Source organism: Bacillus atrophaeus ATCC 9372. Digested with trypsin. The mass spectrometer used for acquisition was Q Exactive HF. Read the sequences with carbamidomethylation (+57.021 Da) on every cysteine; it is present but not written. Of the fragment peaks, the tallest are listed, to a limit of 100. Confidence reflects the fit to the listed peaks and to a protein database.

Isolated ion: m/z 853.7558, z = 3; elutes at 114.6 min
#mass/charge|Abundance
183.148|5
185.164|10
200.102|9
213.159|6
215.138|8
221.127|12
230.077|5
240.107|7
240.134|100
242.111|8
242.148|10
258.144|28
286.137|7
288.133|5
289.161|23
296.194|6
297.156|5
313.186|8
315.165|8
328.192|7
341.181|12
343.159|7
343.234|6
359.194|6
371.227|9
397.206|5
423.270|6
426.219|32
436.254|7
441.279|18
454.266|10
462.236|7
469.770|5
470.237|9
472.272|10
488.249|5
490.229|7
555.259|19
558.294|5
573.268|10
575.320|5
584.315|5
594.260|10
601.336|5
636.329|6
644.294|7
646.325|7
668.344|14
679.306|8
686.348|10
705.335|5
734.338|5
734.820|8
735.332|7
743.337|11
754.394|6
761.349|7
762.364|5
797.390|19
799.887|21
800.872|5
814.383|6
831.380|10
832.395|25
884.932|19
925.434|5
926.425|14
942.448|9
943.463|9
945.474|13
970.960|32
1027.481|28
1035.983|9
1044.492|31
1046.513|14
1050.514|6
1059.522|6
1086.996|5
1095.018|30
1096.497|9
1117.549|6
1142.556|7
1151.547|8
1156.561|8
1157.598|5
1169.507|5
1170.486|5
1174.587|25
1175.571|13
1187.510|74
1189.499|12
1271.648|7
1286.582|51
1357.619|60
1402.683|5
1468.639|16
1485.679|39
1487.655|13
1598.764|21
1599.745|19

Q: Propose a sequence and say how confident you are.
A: GTVLTFGDGLLQAVCTEELEHGGR 0.99

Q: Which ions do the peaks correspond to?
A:
- 185.16: internal VL-CO
- 213.16: internal VL
- 215.14: internal LT
- 230.08: internal GDG
- 240.13: b3-H2O
- 242.15: internal LQ
- 258.14: b3
- 286.14: internal DGL
- 289.16: y3
- 313.19: internal LQA
- 343.16: internal GDGL
- 343.23: a4
- 371.23: b4
- 426.22: y4
- 454.27: b5-H2O
- 472.27: b5
- 555.26: y5
- 594.26: y10++
- 601.34: b6-H2O
- 668.34: y6
- 679.31: y12++
- 734.34: y13-H2O++
- 734.82: y13-NH3++
- 743.34: y13++
- 797.39: y7
- 799.89: y14++
- 884.93: y16++
- 926.43: y8
- 942.45: y17++
- 970.96: y18++
- 1027.48: y9
- 1035.98: y19-NH3++
- 1044.49: y19++
- 1095.02: y20++
- 1142.56: y21-H2O++
- 1151.55: y21++
- 1169.51: y10-H2O
- 1170.49: y10-NH3
- 1187.51: y10
- 1286.58: y11
- 1357.62: y12
- 1468.64: y13-NH3
- 1485.68: y13
- 1598.76: y14
Probably mixed in: AQKLPLADTFADIGATIADNFHTK (3+), giving b2 200.10, b4 441.28, y5 646.33, y7 832.40, y8 945.47, y11 1174.59